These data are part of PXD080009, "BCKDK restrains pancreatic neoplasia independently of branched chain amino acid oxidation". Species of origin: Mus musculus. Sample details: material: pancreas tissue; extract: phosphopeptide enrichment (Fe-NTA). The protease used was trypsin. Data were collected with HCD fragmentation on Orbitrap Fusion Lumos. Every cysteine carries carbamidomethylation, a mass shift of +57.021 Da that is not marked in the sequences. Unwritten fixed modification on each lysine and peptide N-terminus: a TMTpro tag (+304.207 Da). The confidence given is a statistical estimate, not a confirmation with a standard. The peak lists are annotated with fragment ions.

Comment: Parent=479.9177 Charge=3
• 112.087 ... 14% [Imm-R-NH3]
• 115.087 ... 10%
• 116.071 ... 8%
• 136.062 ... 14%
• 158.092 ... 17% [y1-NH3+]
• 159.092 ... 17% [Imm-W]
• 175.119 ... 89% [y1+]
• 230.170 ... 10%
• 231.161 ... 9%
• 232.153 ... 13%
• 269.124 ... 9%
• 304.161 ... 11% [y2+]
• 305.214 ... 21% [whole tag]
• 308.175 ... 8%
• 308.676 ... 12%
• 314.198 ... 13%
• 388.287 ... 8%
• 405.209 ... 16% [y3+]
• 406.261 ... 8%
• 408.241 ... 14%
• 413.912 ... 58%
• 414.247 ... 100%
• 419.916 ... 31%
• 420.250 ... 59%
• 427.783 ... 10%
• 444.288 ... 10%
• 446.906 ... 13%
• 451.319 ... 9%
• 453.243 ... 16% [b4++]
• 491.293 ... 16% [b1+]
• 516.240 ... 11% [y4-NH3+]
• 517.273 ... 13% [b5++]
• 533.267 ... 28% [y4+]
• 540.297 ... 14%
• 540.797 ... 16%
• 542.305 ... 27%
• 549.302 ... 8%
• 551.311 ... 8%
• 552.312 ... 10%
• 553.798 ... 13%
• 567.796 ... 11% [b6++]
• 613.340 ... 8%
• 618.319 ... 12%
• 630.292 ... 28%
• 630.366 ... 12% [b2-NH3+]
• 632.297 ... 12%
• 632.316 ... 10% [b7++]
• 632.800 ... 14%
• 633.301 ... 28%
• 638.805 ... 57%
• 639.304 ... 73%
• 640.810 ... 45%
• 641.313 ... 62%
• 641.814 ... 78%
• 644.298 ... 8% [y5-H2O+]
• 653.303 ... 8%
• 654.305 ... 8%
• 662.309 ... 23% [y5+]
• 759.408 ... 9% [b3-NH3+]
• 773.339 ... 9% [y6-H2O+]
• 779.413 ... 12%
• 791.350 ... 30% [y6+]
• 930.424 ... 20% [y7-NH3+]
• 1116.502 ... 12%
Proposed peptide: WREEQTER
Certainty: 99%
Molecular formula: C55[13C]7H97N17[15N]2O20; Theoretical neutral mass: 1436.7333 Da; Error: -1.4 ppm; Bond coverage: 7 of 7; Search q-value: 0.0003; Source protein: Clathrin light chain A (Clta, O08585); Location: 112-119; Organism: Mus musculus; Precursor neutral mass: 1436.731 Da; Order not fixed by the main ion series: none